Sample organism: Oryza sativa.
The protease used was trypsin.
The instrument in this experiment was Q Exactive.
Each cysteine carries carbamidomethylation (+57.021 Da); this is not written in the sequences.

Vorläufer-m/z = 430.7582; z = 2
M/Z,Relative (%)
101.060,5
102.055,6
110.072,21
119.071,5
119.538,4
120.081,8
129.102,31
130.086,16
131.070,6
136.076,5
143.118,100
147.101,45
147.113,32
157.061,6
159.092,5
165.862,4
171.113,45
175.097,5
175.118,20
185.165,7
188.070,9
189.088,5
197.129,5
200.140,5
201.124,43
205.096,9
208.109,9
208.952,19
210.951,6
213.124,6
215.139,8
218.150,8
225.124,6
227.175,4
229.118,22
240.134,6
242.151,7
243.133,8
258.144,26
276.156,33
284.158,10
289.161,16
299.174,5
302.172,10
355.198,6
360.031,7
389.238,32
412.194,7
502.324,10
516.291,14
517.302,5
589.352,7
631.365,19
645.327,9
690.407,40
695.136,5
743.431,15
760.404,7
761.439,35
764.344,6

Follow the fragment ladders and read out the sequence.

Given a precursor m/z of 430.7582 and a charge of 2+, the neutral mass equals 859.502 Da.

y series read C-terminus first; origin at water plus a proton (19.018):
y1 147.113: +128.095 = K
y2 276.156: +129.043 = E
y3 389.238: +113.082 = L/I
y4 502.324: +113.086 = L/I
y5 589.352: +87.028 = S
y6 690.407: +101.055 = T
y7 761.439: +71.032 = A
Delta (MH+ - last y): 99.07 = V

So the match is VATSILEK, and its mass works out to 859.501 Da. The mass differences alone cannot distinguish L from I.

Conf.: almost certain
Assignments: 102.055: imm E, 129.102: y(1)-H2O, 130.086: y(1)-NH3, 143.118: a(2), 147.113: y(1), 171.113: b(2), 189.088: TS internal, 201.124: SI internal, 215.139: LE-CO internal, 225.124: LE-H2O internal, 227.175: IL internal, 243.133: LE internal, 258.144: y(2)-H2O, 276.156: y(2), 284.158: TSI-H2O internal, 302.172: TSI internal, 389.238: y(3), 502.324: y(4), 589.352: y(5), 690.407: y(6), 743.431: y(7)-H2O, 761.439: y(7)